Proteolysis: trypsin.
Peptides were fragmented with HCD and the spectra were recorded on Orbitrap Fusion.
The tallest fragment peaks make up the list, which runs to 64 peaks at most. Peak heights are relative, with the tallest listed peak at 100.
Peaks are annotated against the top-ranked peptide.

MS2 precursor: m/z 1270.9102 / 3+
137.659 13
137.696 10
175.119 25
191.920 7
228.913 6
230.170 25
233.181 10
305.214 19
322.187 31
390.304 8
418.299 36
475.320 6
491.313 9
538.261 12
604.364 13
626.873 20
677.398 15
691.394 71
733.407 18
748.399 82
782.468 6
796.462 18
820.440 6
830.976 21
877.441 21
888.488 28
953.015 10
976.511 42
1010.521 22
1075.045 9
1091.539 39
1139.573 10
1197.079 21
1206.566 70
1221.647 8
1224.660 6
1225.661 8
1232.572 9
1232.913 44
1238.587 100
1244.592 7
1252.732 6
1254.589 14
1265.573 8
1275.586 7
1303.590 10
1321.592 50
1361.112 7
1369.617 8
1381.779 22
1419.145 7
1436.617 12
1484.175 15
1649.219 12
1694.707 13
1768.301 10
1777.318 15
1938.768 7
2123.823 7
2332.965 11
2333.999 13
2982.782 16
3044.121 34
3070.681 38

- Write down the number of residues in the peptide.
  Residues: 27.

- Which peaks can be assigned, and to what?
  - 175.12: y1 +R
- 322.19: y2 +F
- 538.26: y4 +SE
- 748.40: y6 +PI
- 877.44: y7 +E
- 976.51: y8 +V
- 1091.54: y9 +D
- 1206.57: y10 +D
- 418.30: b1 +[TMTpro]-L
- 475.32: b2 +G
- 604.36: b3 +E
- 733.41: b4 +E
- 820.44: b5 +S
- 1252.73: b6 +K[TMTpro]
- 626.87: b6^2+
- 1381.78: b7 +E
- 691.39: b7^2+
- 796.46: b9^2+ +PL
- 1303.59: y11-NH3
- 830.98: b10-H3PO4^2+
- 888.49: b11-H3PO4^2+
- 953.02: b12-H3PO4^2+
- 1010.52: b13-H3PO4^2+
- 1075.05: b14-H3PO4^2+
- 1139.57: b15-H3PO4^2+
- 1197.08: b16-H3PO4^2+
- 390.30: a1
- 305.21: intact tag

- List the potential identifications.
  [TMTpro]-LGEESK[TMTpro]EPLS[Phospho]DEDEEDNDDVEPISEFR (0.99)

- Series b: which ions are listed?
  b1, b2, b3, b4, b5, b6, b7 and b9.

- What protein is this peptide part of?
  Methylosome subunit pICln (Clns1a, Q923F1), residues 91 to 117.